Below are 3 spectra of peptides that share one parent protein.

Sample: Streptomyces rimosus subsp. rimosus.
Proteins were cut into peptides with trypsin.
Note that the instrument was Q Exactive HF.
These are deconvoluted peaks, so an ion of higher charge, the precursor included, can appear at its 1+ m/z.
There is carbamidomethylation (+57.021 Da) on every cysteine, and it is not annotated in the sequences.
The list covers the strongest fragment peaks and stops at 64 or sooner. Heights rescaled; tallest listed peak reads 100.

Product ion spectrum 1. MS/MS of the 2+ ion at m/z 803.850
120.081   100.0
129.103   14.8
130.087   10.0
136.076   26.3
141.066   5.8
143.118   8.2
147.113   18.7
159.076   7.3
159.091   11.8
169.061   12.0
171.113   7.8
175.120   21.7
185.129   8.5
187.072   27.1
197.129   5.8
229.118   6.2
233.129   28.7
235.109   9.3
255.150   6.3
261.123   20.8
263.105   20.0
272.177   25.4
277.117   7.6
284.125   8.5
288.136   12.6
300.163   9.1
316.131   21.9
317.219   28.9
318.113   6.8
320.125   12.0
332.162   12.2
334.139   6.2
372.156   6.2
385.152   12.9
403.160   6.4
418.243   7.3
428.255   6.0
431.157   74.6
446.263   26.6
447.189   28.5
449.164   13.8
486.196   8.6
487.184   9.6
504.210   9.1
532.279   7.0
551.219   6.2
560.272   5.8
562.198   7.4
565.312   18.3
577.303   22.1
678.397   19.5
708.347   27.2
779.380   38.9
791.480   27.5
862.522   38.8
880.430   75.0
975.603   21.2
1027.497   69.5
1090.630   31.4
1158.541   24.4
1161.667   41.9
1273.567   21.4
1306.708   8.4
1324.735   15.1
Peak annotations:
y1: 147.113
y3: 317.219
y4: 446.263
y5: 577.303
y6: 708.347
y7: 779.380
y8: 880.430
y9: 1027.497
y10: 1158.541
y11: 1273.567
b2: 187.072
b3: 334.139
b4: 449.164
y1-H2O: 129.103
y1-NH3: 130.087
y4-H2O: 428.255
y5-NH3: 560.272
b2-H2O: 169.061
b3-H2O: 316.131
b4-H2O: 431.157
b5-H2O: 562.198
a2: 159.076
int GI-CO: 143.118
int GI: 171.113
int FD-CO: 235.109
int FD: 263.105
int MEG: 318.113
int GFD: 320.125
immonium F: 120.081
Suggested sequence: EGFDMFTAMMEGIK
Probability correct: 99%
Other possibilities: none close

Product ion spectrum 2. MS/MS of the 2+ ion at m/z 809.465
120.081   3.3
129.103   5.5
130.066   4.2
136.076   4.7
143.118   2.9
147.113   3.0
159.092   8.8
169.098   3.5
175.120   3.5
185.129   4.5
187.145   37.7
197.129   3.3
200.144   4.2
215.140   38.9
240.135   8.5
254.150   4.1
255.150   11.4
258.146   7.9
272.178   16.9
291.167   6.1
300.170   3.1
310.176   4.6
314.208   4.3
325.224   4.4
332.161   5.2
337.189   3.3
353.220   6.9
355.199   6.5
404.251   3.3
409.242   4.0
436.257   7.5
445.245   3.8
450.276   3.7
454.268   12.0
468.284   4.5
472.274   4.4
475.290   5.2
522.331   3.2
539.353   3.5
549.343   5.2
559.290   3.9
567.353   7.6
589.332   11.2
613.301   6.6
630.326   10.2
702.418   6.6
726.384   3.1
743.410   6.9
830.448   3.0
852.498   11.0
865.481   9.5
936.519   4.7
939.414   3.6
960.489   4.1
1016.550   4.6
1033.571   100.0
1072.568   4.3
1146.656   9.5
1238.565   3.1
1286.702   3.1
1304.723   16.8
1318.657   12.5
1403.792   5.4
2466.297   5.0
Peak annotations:
y1: 147.113
y3: 291.167
y4: 404.251
y5: 475.290
y6: 589.332
y7: 702.418
y8: 865.481
y9: 936.519
y10: 1033.571
y11: 1146.656
y13: 1304.723
y14: 1403.792
b2: 215.140
b3: 314.208
b5: 472.274
y1-H2O: 129.103
y10-NH3: 1016.550
b2-H2O: 197.129
b4-H2O: 353.220
b5-H2O: 454.268
b6-H2O: 567.353
a2: 187.145
int PA: 169.098
int AL: 185.129
int VGT-H2O: 240.135
int VGT: 258.146
int PAY: 332.161
int LPAY: 445.245
int PAYLN: 559.290
int PAYLNA: 630.326
immonium Y: 136.076
Suggested sequence: TLVGTLPAYLNALSGK
Probability correct: 99%
Other possibilities: none close

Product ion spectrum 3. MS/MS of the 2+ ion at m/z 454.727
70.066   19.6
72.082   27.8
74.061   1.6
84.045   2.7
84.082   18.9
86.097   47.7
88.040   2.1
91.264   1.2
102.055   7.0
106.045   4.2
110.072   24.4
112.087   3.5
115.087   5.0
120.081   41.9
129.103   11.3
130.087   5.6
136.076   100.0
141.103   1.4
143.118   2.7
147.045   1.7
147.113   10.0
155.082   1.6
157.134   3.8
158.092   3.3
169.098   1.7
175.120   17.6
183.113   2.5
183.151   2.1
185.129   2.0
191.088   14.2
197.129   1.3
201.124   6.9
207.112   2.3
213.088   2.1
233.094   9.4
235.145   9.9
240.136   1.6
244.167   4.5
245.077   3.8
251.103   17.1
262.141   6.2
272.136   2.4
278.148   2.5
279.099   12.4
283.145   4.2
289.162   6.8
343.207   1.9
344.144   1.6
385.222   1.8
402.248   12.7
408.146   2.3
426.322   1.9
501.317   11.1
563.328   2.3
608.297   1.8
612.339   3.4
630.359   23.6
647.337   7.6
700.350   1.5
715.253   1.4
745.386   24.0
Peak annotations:
y1: 175.120
y2: 289.162
y3: 402.248
y4: 501.317
y5: 630.359
y6: 745.386
b2: 279.099
b3: 408.146
y1-NH3: 158.092
y2-NH3: 272.136
y3-NH3: 385.222
a2: 251.103
int DE: 245.077
int DEV: 344.144
immonium V: 72.082
immonium E-H2O: 84.045
immonium L/I: 86.097
immonium D: 88.040
immonium E: 102.055
immonium R-NH3: 112.087
immonium Y: 136.076
Suggested sequence: YDEVLNR
Probability correct: 99%
Other possibilities: none close

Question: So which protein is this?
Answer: Protein translocase subunit SecA (secA, A0ABY3Z7G9).

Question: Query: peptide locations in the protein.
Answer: TLVGTLPAYLNALSGK (107-122), YDEVLNR (655-661), EGFDMFTAMMEGIK (815-828).

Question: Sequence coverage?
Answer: 4%, that is 37 of 942 residues.